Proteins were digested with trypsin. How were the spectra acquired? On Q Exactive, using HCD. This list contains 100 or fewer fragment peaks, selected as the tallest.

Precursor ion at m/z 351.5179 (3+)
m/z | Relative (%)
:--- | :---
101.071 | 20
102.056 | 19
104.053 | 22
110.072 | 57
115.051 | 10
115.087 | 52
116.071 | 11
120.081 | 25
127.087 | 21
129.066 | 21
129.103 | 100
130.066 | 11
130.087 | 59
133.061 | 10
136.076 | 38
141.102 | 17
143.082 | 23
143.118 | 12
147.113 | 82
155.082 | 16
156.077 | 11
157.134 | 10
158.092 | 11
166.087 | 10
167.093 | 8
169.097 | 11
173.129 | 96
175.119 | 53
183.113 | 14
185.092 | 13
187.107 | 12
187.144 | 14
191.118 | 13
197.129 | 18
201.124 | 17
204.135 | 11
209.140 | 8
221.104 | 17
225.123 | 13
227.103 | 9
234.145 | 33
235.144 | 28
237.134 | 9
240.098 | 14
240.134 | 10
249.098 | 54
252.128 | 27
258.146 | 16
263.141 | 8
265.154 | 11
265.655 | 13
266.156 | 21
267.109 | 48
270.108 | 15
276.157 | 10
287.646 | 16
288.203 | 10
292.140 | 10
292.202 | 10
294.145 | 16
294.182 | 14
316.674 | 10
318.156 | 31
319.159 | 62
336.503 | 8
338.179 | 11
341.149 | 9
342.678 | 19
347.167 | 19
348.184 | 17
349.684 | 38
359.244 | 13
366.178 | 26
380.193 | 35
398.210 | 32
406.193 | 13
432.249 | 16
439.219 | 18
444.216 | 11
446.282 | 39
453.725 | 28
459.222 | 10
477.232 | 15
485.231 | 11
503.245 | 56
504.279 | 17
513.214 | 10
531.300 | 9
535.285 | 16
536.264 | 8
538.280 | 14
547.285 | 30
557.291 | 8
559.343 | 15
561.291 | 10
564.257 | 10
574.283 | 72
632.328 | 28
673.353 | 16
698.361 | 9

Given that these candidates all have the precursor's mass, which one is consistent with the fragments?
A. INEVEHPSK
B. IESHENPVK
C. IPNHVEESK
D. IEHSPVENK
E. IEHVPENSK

Best fit: E
The number of matched b and y ions is 3 for A, 2 for B, 3 for C, 4 for D and 9 for E.

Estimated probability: 99%
Explained peaks: 129.10 y1-H2O; 147.11 y1; 574.28 y5; 130.09 y1-NH3; 110.07 imm. H; 380.19 b3; 234.15 y2; 453.73 b8++; 366.18 int EHV; 102.06 imm. E; 673.35 y6; 287.65 y5++; 477.23 y4; 225.12 b2-H2O; 240.13 b4++; 166.09 y3-NH3++; 459.22 y4-H2O; 341.15 int PEN